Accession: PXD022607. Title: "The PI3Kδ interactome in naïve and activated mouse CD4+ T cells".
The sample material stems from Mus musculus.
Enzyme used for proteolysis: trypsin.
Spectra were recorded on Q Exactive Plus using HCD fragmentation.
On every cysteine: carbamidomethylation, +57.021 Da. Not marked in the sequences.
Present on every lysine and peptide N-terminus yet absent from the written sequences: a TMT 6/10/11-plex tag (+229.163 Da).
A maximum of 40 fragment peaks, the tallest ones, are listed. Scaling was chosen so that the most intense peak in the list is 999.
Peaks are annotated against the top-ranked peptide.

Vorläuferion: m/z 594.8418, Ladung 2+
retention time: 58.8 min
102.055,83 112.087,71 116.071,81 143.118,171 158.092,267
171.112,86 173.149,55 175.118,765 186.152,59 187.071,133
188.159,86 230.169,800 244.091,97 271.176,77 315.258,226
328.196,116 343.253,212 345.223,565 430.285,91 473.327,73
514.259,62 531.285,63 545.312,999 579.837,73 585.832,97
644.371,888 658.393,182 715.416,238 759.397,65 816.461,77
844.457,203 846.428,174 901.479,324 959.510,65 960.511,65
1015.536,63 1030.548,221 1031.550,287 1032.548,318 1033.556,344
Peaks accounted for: 175.118 -> y1 +R; 345.223 -> y3 +GI; 531.285 -> y5 +GE; 644.371 -> y6 +I; 759.397 -> y7 +D; 846.428 -> y8 +S; 343.253 -> b1 +L; 430.285 -> b2 +S; 545.312 -> b3 +D; 658.393 -> b4 +I; 715.416 -> b5 +G; 844.457 -> b6 +E; 901.479 -> b7 +G; 158.092 -> y1-NH3; 271.176 -> y2-NH3; 328.196 -> y3-NH3; 514.259 -> y5-NH3; 315.258 -> a1; 816.461 -> a6; 585.832 -> prec-H2O²⁺; 143.118 -> internal IG-CO; 171.112 -> internal IG; 187.071 -> internal GE; 244.091 -> internal GEG; 102.055 -> imm E; 112.087 -> imm R-NH3; 230.169 -> whole tag
Top hit: LSDIGEGIR
Certainty: very strong
Calculated monoisotopic mass: 1187.6713 Da
Error: -1.9 ppm
Intensity explained: 80%
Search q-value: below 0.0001
Taxon: Mus musculus